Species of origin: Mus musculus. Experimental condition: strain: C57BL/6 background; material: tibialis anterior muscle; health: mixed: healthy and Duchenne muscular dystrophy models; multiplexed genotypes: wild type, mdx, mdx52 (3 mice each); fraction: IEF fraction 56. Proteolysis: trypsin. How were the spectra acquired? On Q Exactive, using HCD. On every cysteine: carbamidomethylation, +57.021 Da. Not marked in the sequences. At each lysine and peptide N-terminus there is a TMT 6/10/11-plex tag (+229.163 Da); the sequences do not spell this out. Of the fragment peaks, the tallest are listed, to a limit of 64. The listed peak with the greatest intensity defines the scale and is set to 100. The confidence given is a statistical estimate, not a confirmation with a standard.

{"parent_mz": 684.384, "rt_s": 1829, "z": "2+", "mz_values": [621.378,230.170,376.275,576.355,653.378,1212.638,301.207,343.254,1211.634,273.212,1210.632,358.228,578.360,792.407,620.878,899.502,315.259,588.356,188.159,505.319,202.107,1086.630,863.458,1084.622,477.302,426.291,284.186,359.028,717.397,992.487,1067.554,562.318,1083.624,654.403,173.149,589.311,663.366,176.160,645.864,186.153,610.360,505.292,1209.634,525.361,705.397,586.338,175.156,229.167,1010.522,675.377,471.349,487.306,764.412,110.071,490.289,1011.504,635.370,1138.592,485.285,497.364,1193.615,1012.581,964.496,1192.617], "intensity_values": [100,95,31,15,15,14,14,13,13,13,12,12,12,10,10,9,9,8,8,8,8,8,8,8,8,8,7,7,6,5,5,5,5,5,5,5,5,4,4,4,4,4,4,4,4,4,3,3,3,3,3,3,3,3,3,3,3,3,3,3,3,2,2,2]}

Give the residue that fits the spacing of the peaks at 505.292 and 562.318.
gap=57.026; residue=glycine (G); residue mass=57.021

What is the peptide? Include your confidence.
AGFGTEAEK [very high, 99%]

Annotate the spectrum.
ion	m/z
y1	376.275
y2	505.319
y3	576.355
y4	705.397
y8	1067.554
b1	301.207
b2	358.228
b3	505.292
b4	562.318
b5	663.366
b6	792.407
b8	992.487
y2-H2O	487.306
a1	273.212
a3	477.302
a5	635.370
a6	764.412
a8	964.496
parent-H2O++	675.377
intact tag	230.170

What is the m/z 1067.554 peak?
Assignment for m/z 1067.554: y8, i.e. the last 8 residues (GFGTEAEK), charge 1+.

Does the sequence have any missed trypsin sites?
None were missed.

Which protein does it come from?
Serine/threonine-protein kinase TAO2 (Taok2, Q6ZQ29), residues 540 to 548.